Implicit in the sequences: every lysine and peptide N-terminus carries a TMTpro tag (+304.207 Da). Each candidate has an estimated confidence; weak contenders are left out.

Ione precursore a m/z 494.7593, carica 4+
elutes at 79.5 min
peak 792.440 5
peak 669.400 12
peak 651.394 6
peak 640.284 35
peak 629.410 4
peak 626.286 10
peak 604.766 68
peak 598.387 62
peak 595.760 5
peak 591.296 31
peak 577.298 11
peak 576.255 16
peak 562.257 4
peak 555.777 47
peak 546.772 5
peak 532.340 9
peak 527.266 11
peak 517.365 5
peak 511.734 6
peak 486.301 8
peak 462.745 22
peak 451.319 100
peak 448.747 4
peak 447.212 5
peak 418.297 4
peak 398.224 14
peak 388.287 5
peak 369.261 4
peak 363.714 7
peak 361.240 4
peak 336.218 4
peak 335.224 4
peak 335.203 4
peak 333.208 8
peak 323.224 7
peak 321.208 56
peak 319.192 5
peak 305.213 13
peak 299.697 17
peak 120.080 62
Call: VGAHGS[Phospho]EEGAVFK - high, 99%
Chemical formula: C72[13C]14H137N18[15N]4O28P
Precursor mass error: +1.0 ppm
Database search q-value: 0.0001
Precursor neutral mass: 1975.008 Da
Residues whose order the peaks leave open: V1-A3
Ion assignments:
120.080,imm. F
299.697,y2++
305.213,intact tag
335.203,b4++
363.714,b5++
398.224,b6-H3PO4++
447.212,b6++
451.319,y1
462.745,b7-H3PO4++
511.734,b7++
527.266,b8-H3PO4++
532.340,b3
555.777,b9-H3PO4++
576.255,b8++
591.296,b10-H3PO4++
595.760,b9-H2O++
598.387,y2
604.766,b9++
640.284,b10++
651.394,b4-H2O
669.400,b4

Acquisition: Sample conditions: fraction: 1. Proteins were digested with trypsin. MS/MS fragmentation: HCD.